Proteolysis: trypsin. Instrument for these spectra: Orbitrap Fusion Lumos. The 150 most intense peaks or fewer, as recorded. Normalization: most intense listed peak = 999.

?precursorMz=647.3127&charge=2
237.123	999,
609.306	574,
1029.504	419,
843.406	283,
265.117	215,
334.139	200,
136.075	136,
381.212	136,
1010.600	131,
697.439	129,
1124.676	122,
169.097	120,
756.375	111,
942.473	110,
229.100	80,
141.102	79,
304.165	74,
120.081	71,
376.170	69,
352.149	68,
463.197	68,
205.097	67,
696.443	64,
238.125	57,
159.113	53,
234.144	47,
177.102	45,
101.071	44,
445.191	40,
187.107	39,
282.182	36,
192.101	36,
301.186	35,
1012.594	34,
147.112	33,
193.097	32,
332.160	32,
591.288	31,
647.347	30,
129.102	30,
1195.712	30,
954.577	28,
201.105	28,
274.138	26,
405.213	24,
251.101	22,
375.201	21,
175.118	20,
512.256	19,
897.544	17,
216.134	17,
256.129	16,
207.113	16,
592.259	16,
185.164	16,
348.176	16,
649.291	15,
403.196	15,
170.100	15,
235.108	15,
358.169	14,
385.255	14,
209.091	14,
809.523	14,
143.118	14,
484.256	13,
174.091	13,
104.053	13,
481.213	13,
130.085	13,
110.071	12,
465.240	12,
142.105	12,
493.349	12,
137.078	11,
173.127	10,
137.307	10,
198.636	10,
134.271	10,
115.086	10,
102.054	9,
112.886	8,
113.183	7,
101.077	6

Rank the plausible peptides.
TYSVSFPMFSK
Assignment confidence: confident

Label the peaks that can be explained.
imm. M (104.053), imm. F (120.081), y1-H2O (129.102), y1-NH3 (130.085), imm. Y (136.075), imm. Y isotope (137.078), y1 (147.112), internal SV-CO (159.113), internal SV-H2O (169.097), internal SV-H2O isotope (170.100), internal SV (187.107), internal PM-CO (201.105), internal SF-CO (207.113), y2-H2O (216.134), internal PM (229.100), y2 (234.144), internal SF (235.108), a2 (237.123), a2 isotope (238.125), internal YS (251.101), internal SVS-H2O (256.129), b2 (265.117), internal SVS (274.138), internal SFP (332.160), b3-H2O (334.139), b3 (352.149), internal FPM (376.170), y3 (381.212), internal SFPM (463.197), y4 (512.256), y5 (609.306), y6 (756.375), y7 (843.406), y8 (942.473), y9 (1029.504)